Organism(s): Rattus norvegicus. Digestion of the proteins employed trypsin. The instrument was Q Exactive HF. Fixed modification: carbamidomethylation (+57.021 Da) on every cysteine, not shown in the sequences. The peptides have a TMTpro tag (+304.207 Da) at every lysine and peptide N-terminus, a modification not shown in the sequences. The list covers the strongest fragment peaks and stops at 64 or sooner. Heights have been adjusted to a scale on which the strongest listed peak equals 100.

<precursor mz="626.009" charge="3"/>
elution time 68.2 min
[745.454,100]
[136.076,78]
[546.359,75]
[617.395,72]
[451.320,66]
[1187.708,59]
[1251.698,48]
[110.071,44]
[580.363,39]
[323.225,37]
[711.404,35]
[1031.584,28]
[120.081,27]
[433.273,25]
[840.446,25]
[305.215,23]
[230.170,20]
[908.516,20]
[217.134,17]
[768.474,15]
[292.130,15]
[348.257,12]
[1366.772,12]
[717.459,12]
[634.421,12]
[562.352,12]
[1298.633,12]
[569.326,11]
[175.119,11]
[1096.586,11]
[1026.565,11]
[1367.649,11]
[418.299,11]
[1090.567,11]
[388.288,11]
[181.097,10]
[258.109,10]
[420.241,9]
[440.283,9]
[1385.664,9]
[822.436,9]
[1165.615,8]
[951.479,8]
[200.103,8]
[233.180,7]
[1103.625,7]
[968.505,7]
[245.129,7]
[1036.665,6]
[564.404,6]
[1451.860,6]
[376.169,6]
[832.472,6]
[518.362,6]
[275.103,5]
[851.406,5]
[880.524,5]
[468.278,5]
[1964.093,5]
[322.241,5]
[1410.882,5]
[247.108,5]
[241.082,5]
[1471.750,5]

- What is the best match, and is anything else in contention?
  #1 GALAQYQEMEK, secure

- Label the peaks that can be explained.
  y1 = 451.320; y2 = 580.363; y3 = 711.404; y4 = 840.446; y5 = 968.505; b2 = 433.273; b3 = 546.359; b4 = 617.395; b5 = 745.454; b6 = 908.516; b8 = 1165.615; y2-H2O = 562.352; y4-H2O = 822.436; y5-NH3 = 951.479; a3 = 518.362; a5 = 717.459; a6 = 880.524; internal AQ = 200.103; internal QE = 258.109; internal QY = 292.130; immonium Y = 136.076; cleaved tag = 305.215

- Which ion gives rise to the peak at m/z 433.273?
  It is b2 at m/z 433.273: the first 2 residues (GA), charge 1+.

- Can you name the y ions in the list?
  y1, y2, y3, y4 and y5.

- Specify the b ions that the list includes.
  b2, b3, b4, b5, b6 and b8.